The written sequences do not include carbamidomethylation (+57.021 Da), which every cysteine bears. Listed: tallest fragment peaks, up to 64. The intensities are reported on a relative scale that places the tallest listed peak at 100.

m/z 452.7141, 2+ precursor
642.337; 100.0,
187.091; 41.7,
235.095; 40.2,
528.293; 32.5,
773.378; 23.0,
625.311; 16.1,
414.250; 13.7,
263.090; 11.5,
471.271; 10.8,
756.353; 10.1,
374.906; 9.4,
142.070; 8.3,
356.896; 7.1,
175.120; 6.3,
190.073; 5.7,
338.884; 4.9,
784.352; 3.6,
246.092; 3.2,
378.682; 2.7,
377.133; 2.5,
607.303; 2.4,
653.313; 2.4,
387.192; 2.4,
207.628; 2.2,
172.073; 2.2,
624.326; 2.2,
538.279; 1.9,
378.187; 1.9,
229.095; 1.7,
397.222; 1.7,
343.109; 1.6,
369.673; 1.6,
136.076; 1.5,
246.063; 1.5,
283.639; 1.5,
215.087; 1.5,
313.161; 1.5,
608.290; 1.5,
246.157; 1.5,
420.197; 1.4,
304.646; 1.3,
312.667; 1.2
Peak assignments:
172.073 → internal NG
175.120 → y1
207.628 → y4^2
229.095 → internal NGG
235.095 → a2
246.092 → internal MN
246.157 → y2
263.090 → b2
313.161 → y7-NH3^2
377.133 → b3
378.682 → y8-NH3^2
387.192 → y8^2
397.222 → y4-NH3
414.250 → y4
471.271 → y5
528.293 → y6
625.311 → y7-NH3
642.337 → y7
756.353 → y8-NH3
773.378 → y8
Shortlist:
#1 MMNGGPAAR 99%
Modified residues: none; Calculated mass: 903.4055 Da; Error: +9.0 ppm; Explained intensity: 73%; Backbone bonds with an ion: 7 of 8; Protein: Amyloid-beta A4 precursor protein-binding family A member 2 (APBA2, Q99767); Position in protein: 600-608; Neutral mass: 903.414 Da; Residues the ladder does not order: P6-A7

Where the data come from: The sample under study is from Homo sapiens. The method of fragmentation was HCD.